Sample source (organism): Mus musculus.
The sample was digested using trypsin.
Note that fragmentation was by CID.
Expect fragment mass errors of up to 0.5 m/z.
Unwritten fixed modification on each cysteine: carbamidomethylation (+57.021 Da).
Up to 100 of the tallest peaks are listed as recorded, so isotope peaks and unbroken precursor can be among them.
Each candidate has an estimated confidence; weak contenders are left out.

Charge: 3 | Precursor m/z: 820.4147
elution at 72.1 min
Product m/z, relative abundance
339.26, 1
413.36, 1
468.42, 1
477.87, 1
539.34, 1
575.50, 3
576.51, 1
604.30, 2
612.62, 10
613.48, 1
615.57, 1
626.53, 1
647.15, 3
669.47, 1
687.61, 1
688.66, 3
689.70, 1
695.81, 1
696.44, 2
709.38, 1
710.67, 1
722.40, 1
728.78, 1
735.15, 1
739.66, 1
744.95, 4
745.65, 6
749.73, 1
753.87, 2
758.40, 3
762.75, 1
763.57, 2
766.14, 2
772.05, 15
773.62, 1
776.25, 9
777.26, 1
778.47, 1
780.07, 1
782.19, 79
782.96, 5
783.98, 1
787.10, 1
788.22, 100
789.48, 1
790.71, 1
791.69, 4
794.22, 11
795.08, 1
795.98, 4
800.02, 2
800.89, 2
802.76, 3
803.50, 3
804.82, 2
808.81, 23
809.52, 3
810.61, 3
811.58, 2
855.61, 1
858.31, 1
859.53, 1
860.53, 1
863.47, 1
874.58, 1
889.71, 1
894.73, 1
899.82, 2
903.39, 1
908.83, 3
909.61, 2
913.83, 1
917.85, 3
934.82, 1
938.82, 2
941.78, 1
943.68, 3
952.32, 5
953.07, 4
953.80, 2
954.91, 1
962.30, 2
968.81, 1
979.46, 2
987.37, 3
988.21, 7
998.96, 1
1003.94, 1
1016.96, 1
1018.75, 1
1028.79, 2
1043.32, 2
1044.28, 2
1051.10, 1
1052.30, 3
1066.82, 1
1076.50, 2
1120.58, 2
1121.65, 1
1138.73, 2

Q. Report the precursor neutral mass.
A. Taking the proton mass 1.00728 off the m/z and then multiplying by 3 gives 2458.222 Da.

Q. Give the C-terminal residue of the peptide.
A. The residue is arginine (R).

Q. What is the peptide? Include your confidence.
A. EGGLEASTKPVS(ph)PTAEHLSLTVR
Probability correct: 0.98

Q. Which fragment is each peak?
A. 575.50 is y5, 576.51 is y5 13C, 612.62 is y11^2, 647.15 is y12-H3PO4^2, 688.66 is y6, 689.70 is y6 13C, 788.22 is precursor-H3PO4^3, 794.22 is y14^2, 908.83 is y16^2, 938.82 is y18-H3PO4^2, 952.32 is y17^2, 1052.30 is y19^2, 1138.73 is b12-H3PO4

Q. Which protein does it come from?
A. PGC-1 and ERR-induced regulator in muscle protein 1 (Perm1, Q149B8), residues 704 to 726.

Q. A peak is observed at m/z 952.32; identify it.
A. Ion y17^2 is the peak at m/z 952.32: the last 17 residues (STKPVSPTAEHLSLTVR), charge 2+.

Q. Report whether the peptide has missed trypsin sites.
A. The peptide contains none.

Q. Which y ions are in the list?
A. y5, y6, y11, y14, y16, y17 and y19.